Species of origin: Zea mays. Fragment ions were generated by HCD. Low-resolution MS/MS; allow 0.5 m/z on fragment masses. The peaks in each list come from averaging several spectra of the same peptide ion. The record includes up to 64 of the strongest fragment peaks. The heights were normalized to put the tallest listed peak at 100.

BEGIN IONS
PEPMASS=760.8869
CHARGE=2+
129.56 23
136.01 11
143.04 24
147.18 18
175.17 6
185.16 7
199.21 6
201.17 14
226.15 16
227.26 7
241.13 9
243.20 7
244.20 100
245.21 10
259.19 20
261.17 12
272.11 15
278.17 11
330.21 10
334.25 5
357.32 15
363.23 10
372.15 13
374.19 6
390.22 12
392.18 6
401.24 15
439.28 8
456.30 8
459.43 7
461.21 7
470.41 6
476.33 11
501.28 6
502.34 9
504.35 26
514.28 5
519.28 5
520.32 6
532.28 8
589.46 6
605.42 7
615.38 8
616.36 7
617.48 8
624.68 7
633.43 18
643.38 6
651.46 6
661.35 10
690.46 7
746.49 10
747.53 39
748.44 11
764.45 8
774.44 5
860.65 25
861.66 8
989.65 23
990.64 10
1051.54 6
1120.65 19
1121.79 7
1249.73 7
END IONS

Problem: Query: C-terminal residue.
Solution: The residue is lysine (K).

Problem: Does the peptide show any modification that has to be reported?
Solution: No reportable modification.

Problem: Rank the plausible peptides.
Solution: AAEEMEIGGYLIPK
Confidence: 0.99
Alternatives: nothing close

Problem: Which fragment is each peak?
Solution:
136.01: imm(Y)
143.04: b2
147.18: y1
226.15: y2-H2O
244.20: y2 or a3
272.11: b3
357.32: y3
374.19: y7++
401.24: b4
470.41: y4
504.35: a5
514.28: b5-H2O
532.28: b5
615.38: y5-H2O
633.43: y5
643.38: b6-H2O
661.35: b6
690.46: y6
747.53: y7
748.44: y7 isotope
774.44: b7
860.65: y8
861.66: y8 isotope
989.65: y9
990.64: y9 isotope
1051.54: b10
1120.65: y10
1121.79: y10 isotope
1249.73: y11

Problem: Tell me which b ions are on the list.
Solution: b2, b3, b4, b5, b6, b7 and b10.

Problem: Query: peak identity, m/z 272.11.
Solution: The ion b3 accounts for m/z 272.11: the first 3 residues (AAE), charge 1+.